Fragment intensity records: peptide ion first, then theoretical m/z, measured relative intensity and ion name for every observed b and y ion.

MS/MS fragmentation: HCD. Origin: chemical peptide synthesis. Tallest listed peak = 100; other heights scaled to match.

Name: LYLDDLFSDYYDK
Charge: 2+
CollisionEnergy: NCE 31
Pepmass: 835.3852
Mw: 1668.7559
msms:
  147.113: 18  # y1+
  262.140: 8  # y2+
  277.155: 100  # b2+
  390.239: 8  # b3+
  425.203: 20  # y3+
  505.266: 9  # b4+
  588.266: 24  # y4+
  620.293: 10  # b5+
  703.293: 12  # y5+
  790.325: 36  # y6+
  937.394: 48  # y7+
  1050.478: 22  # y8+
  1165.505: 22  # y9+
  1280.532: 45  # y10+
  1393.616: 47  # y11+
  1556.679: 6  # y12+

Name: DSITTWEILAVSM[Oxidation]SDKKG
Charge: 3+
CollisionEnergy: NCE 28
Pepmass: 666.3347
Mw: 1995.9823
msms:
  203.066: 24  # b2+
  204.134: 10  # y2+
  332.229: 16  # y3+
  647.340: 14  # y12++
  740.379: 51  # y13++
  768.356: 25  # y7+
  790.903: 46  # y14++
  841.427: 100  # y15++
  867.424: 18  # y8+
  897.969: 16  # y16++
  938.461: 30  # y9+
  1051.545: 24  # y10+
  1164.629: 17  # y11+
  1293.672: 11  # y12+

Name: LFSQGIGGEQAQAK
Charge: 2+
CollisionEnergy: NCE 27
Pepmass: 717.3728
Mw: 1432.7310
msms:
  147.113: 5  # y1+
  218.150: 9  # y2+
  261.160: 27  # b2+
  346.208: 6  # y3+
  348.192: 8  # b3+
  394.698: 1  # y8++
  417.246: 8  # y4+
  451.241: 1  # y9++
  476.250: 4  # b4+
  479.751: 1  # y10++
  533.272: 10  # b5+
  543.781: 7  # y11++
  545.304: 7  # y5+
  587.297: 17  # y12++
  646.356: 6  # b6+
  660.831: 4  # y13++
  674.347: 4  # y6+
  703.377: 1  # b7+
  731.368: 18  # y7+
  788.390: 100  # y8+
  889.441: 1  # b9+
  901.474: 18  # y9+
  958.495: 56  # y10+
  1017.500: 1  # b10+
  1086.554: 6  # y11+
  1088.537: 1  # b11+
  1173.586: 30  # y12+
  1216.596: 1  # b12+
  1287.633: 1  # b13+
  1320.654: 1  # y13+

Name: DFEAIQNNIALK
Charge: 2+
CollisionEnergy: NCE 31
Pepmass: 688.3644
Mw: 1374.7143
msms:
  147.113: 26  # y1+
  260.197: 17  # y2+
  263.103: 100  # b2+
  331.234: 33  # y3+
  392.145: 88  # b3+
  400.735: 7  # y7++
  444.318: 9  # y4+
  457.277: 4  # y8++
  463.182: 63  # b4+
  558.361: 13  # y5+
  576.266: 7  # b5+
  672.404: 43  # y6+
  800.462: 91  # y7+
  913.547: 74  # y8+
  984.584: 65  # y9+
  1113.626: 28  # y10+

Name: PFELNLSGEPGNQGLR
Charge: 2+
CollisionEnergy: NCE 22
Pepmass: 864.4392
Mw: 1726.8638
msms:
  175.119: 9  # y1+
  245.128: 14  # b2+
  288.203: 1  # y2+
  345.224: 8  # y3+
  374.171: 34  # b3+
  473.283: 4  # y4+
  487.255: 25  # b4+
  587.326: 2  # y5+
  601.298: 17  # b5+
  644.347: 3  # y6+
  677.857: 1  # y13++
  714.382: 31  # b6+
  741.400: 100  # y7+
  801.414: 14  # b7+
  815.913: 3  # y15++
  858.436: 7  # b8+
  870.443: 10  # y8+
  927.464: 35  # y9+
  987.478: 32  # b9+
  1014.496: 57  # y10+
  1127.580: 16  # y11+
  1241.623: 18  # y12+
  1354.707: 7  # y13+
  1383.654: 1  # b13+
  1483.750: 4  # y14+
  1553.759: 1  # b15+